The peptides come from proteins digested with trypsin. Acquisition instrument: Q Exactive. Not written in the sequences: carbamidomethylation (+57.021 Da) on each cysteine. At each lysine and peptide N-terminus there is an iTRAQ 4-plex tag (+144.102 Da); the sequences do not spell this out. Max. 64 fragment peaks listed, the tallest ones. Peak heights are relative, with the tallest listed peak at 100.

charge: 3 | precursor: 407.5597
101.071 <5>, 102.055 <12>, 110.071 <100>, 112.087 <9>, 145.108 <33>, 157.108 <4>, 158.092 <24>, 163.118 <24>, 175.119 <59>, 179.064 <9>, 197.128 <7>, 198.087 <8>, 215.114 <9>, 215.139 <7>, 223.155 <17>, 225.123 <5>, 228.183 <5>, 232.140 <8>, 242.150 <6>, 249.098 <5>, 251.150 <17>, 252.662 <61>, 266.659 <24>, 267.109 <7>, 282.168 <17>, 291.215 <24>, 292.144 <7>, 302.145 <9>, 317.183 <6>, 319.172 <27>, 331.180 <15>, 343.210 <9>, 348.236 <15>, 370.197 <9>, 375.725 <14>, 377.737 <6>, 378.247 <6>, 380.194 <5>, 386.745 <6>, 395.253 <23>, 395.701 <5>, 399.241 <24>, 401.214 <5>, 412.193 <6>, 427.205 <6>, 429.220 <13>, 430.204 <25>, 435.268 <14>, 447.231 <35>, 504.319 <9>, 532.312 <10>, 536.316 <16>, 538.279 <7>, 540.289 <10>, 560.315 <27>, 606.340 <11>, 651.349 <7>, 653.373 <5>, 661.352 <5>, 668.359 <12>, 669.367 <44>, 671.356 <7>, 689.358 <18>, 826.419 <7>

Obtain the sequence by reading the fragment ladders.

The precursor, m/z 407.5597 with charge state 3+, has neutral mass 1219.657 Da.

With water plus a proton (19.018) as the starting point, the y ladder from the C-terminus reads:
y1 175.119: +156.101 = R
y2 232.140: +57.021 = G
y3 319.172: +87.032 = S
y4 447.231: +128.059 = Q
y5 560.315: +113.084 = L/I
y6 689.358: +129.043 = E
y7 826.419: +137.061 = H
What remains between the final y ion and the whole peptide (MH+)? 394.25 = a gap that fits H + L/I, after taking off the terminal +144.10 (order open)

b series, N-terminal end first, starting from the mass of a proton (1.007):
b1 282.168: +281.161 = H with the terminal +144.10
b2 395.253: +113.085 = L/I
b3 532.312: +137.059 = H
b4 661.352: +129.040 = E

With a calculated mass of 1219.654 Da, HLHEIQSGR is the matched peptide. The steps do not tell L from I, so the letters chosen there are not shown by the ladders.

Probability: 0.99
Marked peaks:
175.119 y1+
232.140 y2+
319.172 y3+
447.231 y4+
560.315 y5+
689.358 y6+
826.419 y7+
282.168 b1+
395.253 b2+
532.312 b3+
266.659 b3++
661.352 b4+
331.180 b4++
157.108 y1-H2O+
158.092 y1-NH3+
215.114 y2-NH3+
302.145 y3-NH3+
429.220 y4-H2O+
430.204 y4-NH3+
504.319 a3+
223.155 int(LH-CO)
242.150 int(IQ)
249.098 int(HE-H2O)
251.150 int(LH)
267.109 int(HE)
380.194 int(LHE)
101.071 Imm-Q
102.055 Imm-E
110.071 Imm-H
112.087 Imm-R-NH3
145.108 whole tag